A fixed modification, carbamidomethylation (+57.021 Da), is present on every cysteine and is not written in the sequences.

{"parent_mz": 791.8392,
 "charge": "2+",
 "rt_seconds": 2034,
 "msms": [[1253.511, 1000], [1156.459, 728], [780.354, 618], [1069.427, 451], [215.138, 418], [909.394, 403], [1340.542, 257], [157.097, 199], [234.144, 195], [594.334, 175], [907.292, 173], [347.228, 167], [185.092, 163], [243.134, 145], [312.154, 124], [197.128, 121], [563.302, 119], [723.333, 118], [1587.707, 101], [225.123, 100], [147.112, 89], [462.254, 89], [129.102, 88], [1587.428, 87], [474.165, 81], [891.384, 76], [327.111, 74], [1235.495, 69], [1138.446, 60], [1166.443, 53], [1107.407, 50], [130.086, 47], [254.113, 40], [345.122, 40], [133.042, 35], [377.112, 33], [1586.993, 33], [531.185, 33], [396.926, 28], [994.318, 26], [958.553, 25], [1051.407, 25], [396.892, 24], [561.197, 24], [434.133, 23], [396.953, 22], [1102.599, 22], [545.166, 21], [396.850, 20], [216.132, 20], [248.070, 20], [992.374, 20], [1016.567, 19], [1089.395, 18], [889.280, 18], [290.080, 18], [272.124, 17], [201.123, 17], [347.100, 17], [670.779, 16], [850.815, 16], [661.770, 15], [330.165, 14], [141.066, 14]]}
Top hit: ELSPSCEGCTDLSK (99%)
Modifications: only the fixed ones | Calculated mass: 1581.6651 Da | Precursor error: -0.8 ppm | Explained intensity: 85% | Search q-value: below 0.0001
Interpreted peaks: y1 = 147.11; y2 = 234.14; y3 = 347.23; y4 = 462.25; y5 = 563.30; y6 = 723.33; y7 = 780.35; y8 = 909.39; y9 = 1069.43; y10 = 1156.46; y11 = 1253.51; y12 = 1340.54; y12++ = 670.78; b2 = 243.13; b3 = 330.17; y1-H2O = 129.10; y1-NH3 = 130.09; y2-H2O = 216.13; y8-H2O = 891.38; y9-H2O = 1051.41; y10-H2O = 1138.45; y11-H2O = 1235.50; y12-H2O++ = 661.77; b2-H2O = 225.12; b3-H2O = 312.15; a2 = 215.14; internal SP-CO = 157.10; internal SP = 185.09; internal LS = 201.12; internal SC = 248.07; internal SPS-H2O = 254.11; internal SPS = 272.12; internal CE = 290.08; internal PSC-H2O = 327.11; internal PSC = 345.12; internal CEG = 347.10; internal SCE = 377.11; internal SCEG = 434.13; internal PSCE = 474.17; internal PSCEG = 531.19; imm(C(cam)) = 133.04

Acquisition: Sample organism: Schistosoma mansoni. Sample details: material: esophageal fragment of adult worm; time: adult, 45 days after mouse infection. Digestion protease: trypsin. The spectra were recorded on Q Exactive HF.